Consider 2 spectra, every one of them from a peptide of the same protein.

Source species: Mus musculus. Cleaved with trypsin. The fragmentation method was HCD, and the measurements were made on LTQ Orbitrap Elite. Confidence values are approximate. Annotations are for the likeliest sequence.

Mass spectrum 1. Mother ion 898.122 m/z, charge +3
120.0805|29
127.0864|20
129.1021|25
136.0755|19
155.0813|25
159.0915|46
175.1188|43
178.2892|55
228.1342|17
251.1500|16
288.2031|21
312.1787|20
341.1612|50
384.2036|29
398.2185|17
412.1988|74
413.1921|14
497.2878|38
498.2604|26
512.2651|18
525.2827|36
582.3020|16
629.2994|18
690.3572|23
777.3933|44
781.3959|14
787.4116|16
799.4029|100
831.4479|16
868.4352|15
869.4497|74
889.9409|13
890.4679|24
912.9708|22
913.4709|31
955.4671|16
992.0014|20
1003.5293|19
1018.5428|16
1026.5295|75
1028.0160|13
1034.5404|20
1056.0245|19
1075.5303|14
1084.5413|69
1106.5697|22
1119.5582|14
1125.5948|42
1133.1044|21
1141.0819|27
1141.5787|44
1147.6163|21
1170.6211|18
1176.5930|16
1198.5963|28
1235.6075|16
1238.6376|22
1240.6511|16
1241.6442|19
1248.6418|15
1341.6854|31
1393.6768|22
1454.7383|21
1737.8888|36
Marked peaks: y1 +R at 175.1188, y2 +H at 312.1787, y3 +W at 498.2604, y4 +M at 629.2994, y6 +GL at 799.4029, y8 +QV at 1026.5295, y9 +V at 1125.5948, y11 +CL at 1341.6854, y15 at 1737.8888, y15(2+) at 869.4497, y16(2+) +S at 912.9708, y18(2+) +SA at 992.0014, y20(2+) +GA at 1056.0245, y21(2+) +G at 1084.5413, y22(2+) +L at 1141.0819, y23(2+) +A at 1176.5930, b2 +GP at 155.0813, b3 +W at 341.1612, b4 +A at 412.1988, b5 +L at 525.2827, b6 +G at 582.3020, b10 at 868.4352, b11 +S at 955.4671, y21-H2O(2+) at 1075.5303, a2 at 127.0864, a4 at 384.2036, a5 at 497.2878, int VQ at 228.1342, immonium W at 159.0915, y16(2+) M+1 at 913.4709, y22(2+) M+1 at 1141.5787
Best match: GPWALGGASASPGELCLVQVGLMWHR, firm, 99%

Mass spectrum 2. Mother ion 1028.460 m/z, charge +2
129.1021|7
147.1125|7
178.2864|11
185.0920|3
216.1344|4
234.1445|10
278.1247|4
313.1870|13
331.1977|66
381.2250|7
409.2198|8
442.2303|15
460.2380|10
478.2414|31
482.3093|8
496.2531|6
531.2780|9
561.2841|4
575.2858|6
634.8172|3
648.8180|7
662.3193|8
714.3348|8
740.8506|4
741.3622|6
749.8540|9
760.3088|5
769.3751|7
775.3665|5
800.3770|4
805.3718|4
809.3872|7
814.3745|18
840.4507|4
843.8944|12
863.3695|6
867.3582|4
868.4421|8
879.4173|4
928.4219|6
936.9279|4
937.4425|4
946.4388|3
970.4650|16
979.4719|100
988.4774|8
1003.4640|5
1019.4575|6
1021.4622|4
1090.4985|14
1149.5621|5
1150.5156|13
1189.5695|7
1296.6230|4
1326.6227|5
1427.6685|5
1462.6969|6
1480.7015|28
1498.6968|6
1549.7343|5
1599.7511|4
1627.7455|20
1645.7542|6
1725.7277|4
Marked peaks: y1 +K at 147.1125, y2 +S at 234.1445, y3 +P at 331.1977, y4 +E at 460.2380, y5 +A at 531.2780, y6 +M at 662.3193, y7 +F at 809.3872, y8 +H at 946.4388, y9 +G at 1003.4640, y10 +S at 1090.4985, y11 +V at 1189.5695, y12 +H at 1326.6227, y14 +PG at 1480.7015, y14(2+) at 740.8506, b4 at 409.2198, b8 at 867.3582, b16 at 1725.7277, b16(2+) at 863.3695, y1-H2O at 129.1021, y2-H2O at 216.1344, y3-H2O at 313.1870, y4-H2O at 442.2303, y8-H2O at 928.4219, y14-H2O at 1462.6969, y15-H3PO4 at 1549.7343, y15-H3PO4(2+) at 775.3665, y16-H3PO4(2+) at 843.8944, y17-H3PO4(2+) at 879.4173, b5-H3PO4 at 478.2414, b6-H3PO4 at 575.2858, b8-H3PO4 at 769.3751, b9-H3PO4 at 868.4421, b12-H3PO4 at 1149.5621, b13-H3PO4 at 1296.6230, b13-H3PO4(2+) at 648.8180, b14-H3PO4 at 1427.6685, b14-H3PO4(2+) at 714.3348, b15-H3PO4 at 1498.6968, b15-H3PO4(2+) at 749.8540, b16-H3PO4 at 1627.7455, b16-H3PO4(2+) at 814.3745, a4 at 381.2250, parent-H3PO4(2+) at 979.4719, parent-H2O(2+) at 1019.4575, int PS at 185.0920
Best match: LSAHS[Phospho]PGHVSGHFMAEPSK, firm, 99%

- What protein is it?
  Tudor domain-containing protein 6 (Tdrd6, P61407).